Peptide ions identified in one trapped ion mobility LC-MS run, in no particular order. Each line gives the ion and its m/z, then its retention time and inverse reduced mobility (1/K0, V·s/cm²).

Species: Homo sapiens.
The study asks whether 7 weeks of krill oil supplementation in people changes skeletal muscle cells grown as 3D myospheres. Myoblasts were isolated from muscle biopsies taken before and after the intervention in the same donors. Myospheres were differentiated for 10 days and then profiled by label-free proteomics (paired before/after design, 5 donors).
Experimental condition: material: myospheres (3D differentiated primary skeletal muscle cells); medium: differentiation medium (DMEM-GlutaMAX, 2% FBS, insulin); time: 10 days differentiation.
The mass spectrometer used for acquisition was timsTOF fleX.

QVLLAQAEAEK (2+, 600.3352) RT 18.9 min; 1/K0 = 0.916
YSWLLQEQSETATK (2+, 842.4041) RT 29.1 min; 1/K0 = 1.040
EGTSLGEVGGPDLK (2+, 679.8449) RT 21.3 min; 1/K0 = 0.943
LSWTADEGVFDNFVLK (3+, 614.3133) RT 41.1 min; 1/K0 = 0.873
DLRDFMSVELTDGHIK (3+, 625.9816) RT 33.9 min; 1/K0 = 0.880
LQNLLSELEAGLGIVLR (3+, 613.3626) RT 35.3 min; 1/K0 = 0.869
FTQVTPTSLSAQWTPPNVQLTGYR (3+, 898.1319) RT 36.0 min; 1/K0 = 0.956
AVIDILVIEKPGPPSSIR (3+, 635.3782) RT 33.5 min; 1/K0 = 0.872
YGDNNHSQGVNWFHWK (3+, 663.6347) RT 26.8 min; 1/K0 = 0.900
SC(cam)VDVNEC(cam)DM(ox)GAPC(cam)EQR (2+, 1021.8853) RT 12.8 min; 1/K0 = 1.100
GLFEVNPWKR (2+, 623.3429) RT 28.9 min; 1/K0 = 0.928
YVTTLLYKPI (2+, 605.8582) RT 32.1 min; 1/K0 = 0.913
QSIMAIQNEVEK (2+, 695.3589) RT 23.7 min; 1/K0 = 0.956
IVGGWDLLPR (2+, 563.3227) RT 34.8 min; 1/K0 = 0.886
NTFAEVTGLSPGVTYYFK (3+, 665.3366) RT 36.8 min; 1/K0 = 0.963
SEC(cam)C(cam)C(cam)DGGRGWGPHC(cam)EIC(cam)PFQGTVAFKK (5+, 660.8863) RT 25.4 min; 1/K0 = 0.906
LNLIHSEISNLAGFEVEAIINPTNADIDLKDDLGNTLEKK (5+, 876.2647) RT 41.8 min; 1/K0 = 1.069